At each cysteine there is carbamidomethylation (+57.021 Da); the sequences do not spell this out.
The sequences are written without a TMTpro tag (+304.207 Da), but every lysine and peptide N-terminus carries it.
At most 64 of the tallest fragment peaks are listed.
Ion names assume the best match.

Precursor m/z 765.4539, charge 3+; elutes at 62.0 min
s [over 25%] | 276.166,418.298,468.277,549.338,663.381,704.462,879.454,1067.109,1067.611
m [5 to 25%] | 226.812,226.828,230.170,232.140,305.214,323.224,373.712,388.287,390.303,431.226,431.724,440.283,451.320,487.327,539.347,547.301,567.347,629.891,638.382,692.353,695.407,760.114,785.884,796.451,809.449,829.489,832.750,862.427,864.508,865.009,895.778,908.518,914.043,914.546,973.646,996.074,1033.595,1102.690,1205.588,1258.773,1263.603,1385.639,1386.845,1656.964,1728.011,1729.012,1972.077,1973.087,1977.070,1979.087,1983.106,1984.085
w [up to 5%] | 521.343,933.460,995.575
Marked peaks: y1+ +K (451.320), y4+ +PGV (704.462), y6+ +LR (973.646), y6++ (487.327), y7+ +E (1102.690), y9+ +GV (1258.773), y9++ (629.891), y10+ +Q (1386.845), y13+ +GNV (1656.964), y14+ +A (1728.011), y14++ (864.508), y15++ +V (914.043), b1+ +Y (468.277), b2+ +V (567.347), b3+ +A (638.382), b4+ +G (695.407), b5+ +N (809.449), b6+ +V (908.518), b2-H2O+ (549.338), a1+ (440.283), a2+ (539.347), whole tag (305.214), y14++ isotope (865.009), y15++ isotope (914.546), y14+ isotope (1729.012)
Proposed peptides:
1. YVAGNVQGVELRPGVK - 0.99
Modifications: only the fixed ones
Formula: C91[13C]14H174N24[15N]4O28
Calculated mass: 2293.3403 Da
Mass error: -0.2 ppm
Matched intensity: 37%

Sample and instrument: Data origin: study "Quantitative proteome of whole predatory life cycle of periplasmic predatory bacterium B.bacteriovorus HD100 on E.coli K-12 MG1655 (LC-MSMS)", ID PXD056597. The origin of the sample is Bdellovibrio bacteriovorus HD100. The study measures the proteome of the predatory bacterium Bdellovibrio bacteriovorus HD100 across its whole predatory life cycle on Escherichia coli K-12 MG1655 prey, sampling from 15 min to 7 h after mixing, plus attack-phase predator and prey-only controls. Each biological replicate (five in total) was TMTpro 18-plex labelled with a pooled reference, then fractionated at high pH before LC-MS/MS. Conditions of this sample: strain: HD100 and K-12 MG1655; material: cell pellet; genotype: wild type; medium: Ca/HEPES buffer. The protein sample was treated with trypsin for digestion. Instrument of acquisition: Orbitrap Fusion Lumos.